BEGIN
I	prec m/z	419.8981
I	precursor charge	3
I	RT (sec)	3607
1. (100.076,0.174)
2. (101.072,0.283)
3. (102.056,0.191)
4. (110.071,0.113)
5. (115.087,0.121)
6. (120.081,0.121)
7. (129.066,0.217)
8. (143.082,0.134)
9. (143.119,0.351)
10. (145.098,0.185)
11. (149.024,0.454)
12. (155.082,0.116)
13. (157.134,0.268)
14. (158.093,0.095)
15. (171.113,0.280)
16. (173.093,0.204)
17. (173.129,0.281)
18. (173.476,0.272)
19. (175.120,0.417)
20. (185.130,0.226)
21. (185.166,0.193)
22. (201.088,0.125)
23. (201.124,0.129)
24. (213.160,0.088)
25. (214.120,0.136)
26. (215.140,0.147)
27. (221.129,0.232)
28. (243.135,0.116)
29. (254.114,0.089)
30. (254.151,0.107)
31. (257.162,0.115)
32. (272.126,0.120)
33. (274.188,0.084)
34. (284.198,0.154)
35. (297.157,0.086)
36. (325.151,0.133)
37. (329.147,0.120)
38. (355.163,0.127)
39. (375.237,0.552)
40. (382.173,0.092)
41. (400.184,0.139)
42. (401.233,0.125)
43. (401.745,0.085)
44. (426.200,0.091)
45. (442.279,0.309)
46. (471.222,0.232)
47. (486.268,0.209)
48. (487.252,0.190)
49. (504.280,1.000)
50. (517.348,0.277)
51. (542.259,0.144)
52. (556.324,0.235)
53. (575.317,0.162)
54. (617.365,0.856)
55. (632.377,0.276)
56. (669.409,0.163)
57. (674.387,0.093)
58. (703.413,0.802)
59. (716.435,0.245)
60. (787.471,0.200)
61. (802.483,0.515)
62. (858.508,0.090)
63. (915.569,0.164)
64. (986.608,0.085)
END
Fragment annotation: y4 = 504.280 | y5 = 617.365 | y3 = 375.237 | y1 = 175.120 | a2 = 101.072 | y6 = 716.435 | b6 = 471.222 | b2 = 129.066 | y4-H2O = 486.268 | y7 = 787.471 | Imm-E = 102.056 | y4-NH3 = 487.252 | internal AVL = 284.198 | b7 = 542.259 | b5 = 400.184 | internal AAA = 214.120 | b4 = 329.147 | internal AEA = 272.126 | y2-NH3 = 257.162 | y1-NH3 = 158.093 | b5-H2O = 382.173 | y8 = 858.508 | internal AEA-H2O = 254.114 | y2 = 274.188
Interpretation: GAEAAAAVLETVR
ID confidence: very strong, 99%
Molecular formula: C53H92N16O19
Theoretical neutral mass: 1256.6725 Da
Precursor mass error: +0.0 ppm
Matched intensity: 42%
Backbone bonds with an ion: 10 of 12
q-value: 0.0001
Protein: 6,7-dimethyl-8-ribityllumazine synthase (ribH, P61940)
Location: 139-151
Taxon: Nitratidesulfovibrio vulgaris
Neutral mass: 1256.672 Da
Order taken from the database: G1-A2, E3-A4
Likely co-fragmented peptide: ATVALVADTLRK [z=3] - b2 = 173.093 | y4 = 517.348 | y5 = 632.377 | y6 = 703.413 | y7 = 802.483 | y8 = 915.569 | y9 = 986.608

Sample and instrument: Source organism: Nitratidesulfovibrio vulgaris str. Hildenborough. Conditions of this sample: strain: Hildenborough DSM 644; material: whole cell pellet; treatment: no sulfamethoxazole; dose: 0 µM; medium: hydrogen, acetate, sulfate; time: day 31, late stationary phase; extract: tryptic digest of crude extract. The peptides come from proteins digested with trypsin. Instrument and fragmentation method: Orbitrap Fusion, HCD.